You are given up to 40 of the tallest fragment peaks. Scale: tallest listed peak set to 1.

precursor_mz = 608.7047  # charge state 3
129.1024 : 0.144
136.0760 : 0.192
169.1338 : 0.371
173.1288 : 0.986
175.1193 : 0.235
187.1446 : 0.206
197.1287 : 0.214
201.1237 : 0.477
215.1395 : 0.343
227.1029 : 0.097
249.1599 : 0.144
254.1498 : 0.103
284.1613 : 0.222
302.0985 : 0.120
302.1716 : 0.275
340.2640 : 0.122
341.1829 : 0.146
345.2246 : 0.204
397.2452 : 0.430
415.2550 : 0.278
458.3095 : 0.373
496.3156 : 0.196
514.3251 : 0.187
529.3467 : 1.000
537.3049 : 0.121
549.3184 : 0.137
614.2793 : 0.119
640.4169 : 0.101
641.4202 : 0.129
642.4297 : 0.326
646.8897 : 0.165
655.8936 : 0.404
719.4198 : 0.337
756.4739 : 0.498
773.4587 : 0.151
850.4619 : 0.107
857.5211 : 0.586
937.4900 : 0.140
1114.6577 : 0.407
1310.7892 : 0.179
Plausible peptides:
#1 TVTLVPVGSLTNIALAVR	very strong
Chemical formula: C82H146N22O24; Precursor error: +2.3 ppm; Matched intensity: 82%; Bonds covered: 12 of 17; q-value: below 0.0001; Protein's organism: Photorhabdus laumondii; Neutral mass: 1823.092 Da; Order taken from the database: T1-V2, P6-V7, G8-L10, A16-V17
Labelled peaks:
129.1024 : 0.144 <unknown>
136.0760 : 0.192 <unknown>
169.1338 : 0.371 <VP-CO internal>
173.1288 : 0.986 <a2>
175.1193 : 0.235 <y1>
187.1446 : 0.206 <TL-CO internal>
197.1287 : 0.214 <VP internal>
201.1237 : 0.477 <b2>
215.1395 : 0.343 <TL internal>
227.1029 : 0.097 <unknown>
249.1599 : 0.144 <unknown>
254.1498 : 0.103 <PVG internal>
284.1613 : 0.222 <b3-H2O>
302.0985 : 0.120 <unknown>
302.1716 : 0.275 <b3>
340.2640 : 0.122 <unknown>
341.1829 : 0.146 <PVGS internal>
345.2246 : 0.204 <y3>
397.2452 : 0.430 <b4-H2O>
415.2550 : 0.278 <b4>
458.3095 : 0.373 <y4>
496.3156 : 0.196 <b5-H2O>
514.3251 : 0.187 <b5>
529.3467 : 1.000 <y5>
537.3049 : 0.121 <unknown>
549.3184 : 0.137 <y11-NH3++>
614.2793 : 0.119 <unknown>
640.4169 : 0.101 <unknown>
641.4202 : 0.129 <unknown>
642.4297 : 0.326 <y6>
646.8897 : 0.165 <y13-H2O++>
655.8936 : 0.404 <y13++>
719.4198 : 0.337 <unknown>
756.4739 : 0.498 <y7>
773.4587 : 0.151 <unknown>
850.4619 : 0.107 <unknown>
857.5211 : 0.586 <y8>
937.4900 : 0.140 <unknown>
1114.6577 : 0.407 <y11>
1310.7892 : 0.179 <y13>

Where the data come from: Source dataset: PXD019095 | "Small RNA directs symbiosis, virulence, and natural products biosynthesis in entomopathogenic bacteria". The sample derives from Photorhabdus laumondii. Proteolytic enzyme: trypsin. Analysis was carried out on Q Exactive.